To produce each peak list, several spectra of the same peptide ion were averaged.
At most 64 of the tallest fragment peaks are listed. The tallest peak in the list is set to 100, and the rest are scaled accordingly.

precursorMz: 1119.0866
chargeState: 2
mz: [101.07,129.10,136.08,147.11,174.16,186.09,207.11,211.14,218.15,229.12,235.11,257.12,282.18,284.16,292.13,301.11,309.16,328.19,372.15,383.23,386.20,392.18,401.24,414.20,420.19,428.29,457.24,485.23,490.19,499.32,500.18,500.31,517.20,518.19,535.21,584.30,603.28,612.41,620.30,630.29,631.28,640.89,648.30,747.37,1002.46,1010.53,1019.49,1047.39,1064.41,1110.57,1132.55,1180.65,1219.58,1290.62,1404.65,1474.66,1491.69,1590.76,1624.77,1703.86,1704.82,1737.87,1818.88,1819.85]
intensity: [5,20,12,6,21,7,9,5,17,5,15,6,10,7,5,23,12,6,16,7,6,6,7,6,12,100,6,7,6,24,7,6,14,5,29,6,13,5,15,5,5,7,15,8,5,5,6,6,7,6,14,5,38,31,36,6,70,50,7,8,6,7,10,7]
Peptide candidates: {"VTTVVIDDDVAVKDSLYTAGR": "90%"}
Modified residues: none
Theoretical neutral mass: 2236.1587 Da
Bond coverage: 5 of 20
Protein: PEP-dependent dihydroxyacetone kinase, dihydroxyacetone-binding subunit DhaK (dhaK, P76015)
Protein's organism: Escherichia coli
Peak labels: imm. Y = 136.08 | y17-H2O = 1818.88 | b4 = 401.24 | b4-H2O = 383.23 | y15 = 1624.77 | b3-H2O = 284.16 | y16 = 1737.87 | b5 = 500.31 | precursor-NH3^2+ = 1110.57 | y11 = 1180.65 | y9 = 1010.53

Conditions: The sample was prepared from Escherichia coli. Frag. method: HCD.